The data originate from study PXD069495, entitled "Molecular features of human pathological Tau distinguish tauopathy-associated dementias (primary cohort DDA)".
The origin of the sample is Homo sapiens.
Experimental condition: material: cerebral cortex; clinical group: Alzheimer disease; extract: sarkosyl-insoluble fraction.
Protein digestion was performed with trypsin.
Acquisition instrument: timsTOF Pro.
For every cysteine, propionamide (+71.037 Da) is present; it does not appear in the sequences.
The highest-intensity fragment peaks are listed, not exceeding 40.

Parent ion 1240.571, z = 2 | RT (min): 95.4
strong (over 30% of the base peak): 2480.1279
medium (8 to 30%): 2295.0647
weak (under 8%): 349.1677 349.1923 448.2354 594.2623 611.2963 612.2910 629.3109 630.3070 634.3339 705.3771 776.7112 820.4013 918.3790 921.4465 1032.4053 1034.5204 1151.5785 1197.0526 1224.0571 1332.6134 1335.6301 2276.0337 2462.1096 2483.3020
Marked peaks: 2480.1279 = precursor | 2295.0647 = y19 | 634.3339 = y5 | 921.4465 = y8 | 448.2354 = y3 | 820.4013 = y7 | 918.3790 = b8 | 1335.6301 = y11 | 629.3109 = b6 | 611.2963 = b6-H2O | 1034.5204 = y9 | 705.3771 = y6 | 349.1677 = y2 | 1032.4053 = b9
Best match: GQWGTVCDNLWDLTDASVVCR (prob. 99%)
Modified residues: only the fixed ones; Chemical formula: C106H162N30O35S2; Monoisotopic mass: 2479.1260 Da; Explained intensity: 84%; Source protein: Galectin-3-binding protein (LGALS3BP, Q08380); Position in protein: 43-63; Measured neutral mass: 2479.127 Da